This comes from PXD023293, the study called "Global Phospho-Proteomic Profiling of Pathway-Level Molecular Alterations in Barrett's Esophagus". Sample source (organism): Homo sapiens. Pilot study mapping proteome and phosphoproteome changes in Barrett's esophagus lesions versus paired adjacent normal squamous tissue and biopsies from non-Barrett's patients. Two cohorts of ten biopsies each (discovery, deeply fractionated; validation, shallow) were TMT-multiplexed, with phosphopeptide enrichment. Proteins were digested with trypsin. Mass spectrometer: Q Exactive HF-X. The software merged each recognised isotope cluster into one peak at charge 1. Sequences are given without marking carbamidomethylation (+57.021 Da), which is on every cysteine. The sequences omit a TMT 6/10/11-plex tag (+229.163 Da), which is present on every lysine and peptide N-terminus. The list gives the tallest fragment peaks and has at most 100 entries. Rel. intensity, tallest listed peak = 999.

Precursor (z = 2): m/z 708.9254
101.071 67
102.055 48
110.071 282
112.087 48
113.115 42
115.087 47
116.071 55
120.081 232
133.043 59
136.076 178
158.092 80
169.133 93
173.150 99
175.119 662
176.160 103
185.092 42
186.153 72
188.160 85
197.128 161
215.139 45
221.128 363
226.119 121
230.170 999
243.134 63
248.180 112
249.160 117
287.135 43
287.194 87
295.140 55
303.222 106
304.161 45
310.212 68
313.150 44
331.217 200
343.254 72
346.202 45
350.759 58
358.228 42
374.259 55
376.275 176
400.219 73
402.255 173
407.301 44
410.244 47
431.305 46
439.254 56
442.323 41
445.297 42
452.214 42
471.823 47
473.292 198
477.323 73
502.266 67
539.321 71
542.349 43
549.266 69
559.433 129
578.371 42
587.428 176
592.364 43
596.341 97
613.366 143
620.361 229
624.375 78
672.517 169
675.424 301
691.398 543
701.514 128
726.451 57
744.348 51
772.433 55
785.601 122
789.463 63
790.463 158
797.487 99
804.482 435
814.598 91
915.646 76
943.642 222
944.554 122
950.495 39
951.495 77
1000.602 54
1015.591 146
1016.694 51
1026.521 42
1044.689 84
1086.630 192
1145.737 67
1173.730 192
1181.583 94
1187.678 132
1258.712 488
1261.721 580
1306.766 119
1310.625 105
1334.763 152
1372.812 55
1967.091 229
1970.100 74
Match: TAAFALPVLER
Probability: 0.99
Modifications: only the fixed ones | Precursor mass error: +1.6 ppm | Explained intensity: 40% | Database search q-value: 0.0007 | Species: Homo sapiens | Neutral mass: 1415.836 Da | Order taken from the database: P7-V8
Ions assigned:
175.119  y1
304.161  y2
613.366  y5
726.451  y6
797.487  y7
944.554  y8
1015.591  y9
1086.630  y10
331.217  b1
402.255  b2
473.292  b3
620.361  b4
691.398  b5
804.482  b6
1000.602  b8
158.092  y1-NH3
287.135  y2-NH3
400.219  y3-NH3
596.341  y5-NH3
303.222  a1
374.259  a2
445.297  a3
592.364  a4
310.212  int LPV
439.254  int PVLE
102.055  Imm-E
112.087  Imm-R-NH3
120.081  Imm-F
230.170  intact tag